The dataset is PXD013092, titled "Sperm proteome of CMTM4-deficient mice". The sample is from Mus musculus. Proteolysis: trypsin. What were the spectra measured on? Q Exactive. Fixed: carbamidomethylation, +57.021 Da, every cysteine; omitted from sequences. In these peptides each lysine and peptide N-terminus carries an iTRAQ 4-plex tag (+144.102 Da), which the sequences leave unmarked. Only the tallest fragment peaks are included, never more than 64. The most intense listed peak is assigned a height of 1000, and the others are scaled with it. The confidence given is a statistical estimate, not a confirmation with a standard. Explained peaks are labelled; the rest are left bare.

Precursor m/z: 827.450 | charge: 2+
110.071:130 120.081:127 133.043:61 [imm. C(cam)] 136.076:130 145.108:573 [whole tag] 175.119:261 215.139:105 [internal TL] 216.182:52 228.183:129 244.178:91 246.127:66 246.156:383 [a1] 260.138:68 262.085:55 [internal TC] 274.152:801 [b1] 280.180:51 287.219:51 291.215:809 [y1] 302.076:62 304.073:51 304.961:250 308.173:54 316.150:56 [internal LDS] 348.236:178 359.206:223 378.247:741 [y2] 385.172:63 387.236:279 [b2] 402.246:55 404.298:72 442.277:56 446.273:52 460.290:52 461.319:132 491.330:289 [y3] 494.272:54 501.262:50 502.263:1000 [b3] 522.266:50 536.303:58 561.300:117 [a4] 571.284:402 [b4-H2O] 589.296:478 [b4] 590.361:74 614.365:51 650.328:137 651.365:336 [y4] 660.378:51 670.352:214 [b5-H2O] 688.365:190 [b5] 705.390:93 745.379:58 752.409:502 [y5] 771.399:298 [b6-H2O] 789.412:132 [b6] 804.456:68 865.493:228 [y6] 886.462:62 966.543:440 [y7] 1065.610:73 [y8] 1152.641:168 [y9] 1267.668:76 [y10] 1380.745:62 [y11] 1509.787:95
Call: ELDSVTLTCLSK
Confidence in the match: confident
Theoretical neutral mass: 1652.8899 Da; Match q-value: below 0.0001; Protein match: Cell adhesion molecule CEACAM2 (Ceacam2, Q925P2); Precursor neutral mass: 1652.885 Da